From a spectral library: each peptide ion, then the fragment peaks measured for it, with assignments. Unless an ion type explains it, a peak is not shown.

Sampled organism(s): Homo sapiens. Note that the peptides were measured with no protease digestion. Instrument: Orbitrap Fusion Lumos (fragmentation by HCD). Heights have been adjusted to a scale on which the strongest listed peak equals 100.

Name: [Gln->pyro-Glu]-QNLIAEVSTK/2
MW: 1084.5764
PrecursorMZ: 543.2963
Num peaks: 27
129.102 28 y1-H2O
147.113 2 y1
169.097 4 int(VS-H2O)
173.092 3 int(AE-CO)
185.128 3 int(IA)
187.108 3 int(VS)
199.181 8 int(LI-CO)
201.087 3 int(AE)
226.082 3 b2
227.176 3 int(LI)
248.160 6 y2
300.156 3 int(AEV)
311.171 19 a3
335.193 17 y3
339.166 33 b3
374.216 2 y7++
412.256 3 int(NLIA)
424.256 13 a4
434.261 18 y4
452.251 13 b4
523.288 4 b5
545.292 3 y5-H2O
563.304 22 y5
616.331 3 y6-H2O
634.341 100 y6
747.426 25 y7
860.509 3 y8
Conf.: 99%

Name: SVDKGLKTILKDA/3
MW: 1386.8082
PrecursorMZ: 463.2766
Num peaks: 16
159.113 100 a2
169.097 11 b2-H2O
187.071 8 y2-H2O
187.107 21 b2
205.082 18 y2
244.128 10 b5++
333.176 24 y3
446.260 32 y4
543.847 13 y10++
559.345 14 y5
572.339 9 a6
600.336 11 b6
601.364 31 y11++
660.391 11 y6
728.433 10 b7
958.591 8 y9
Conf.: 99%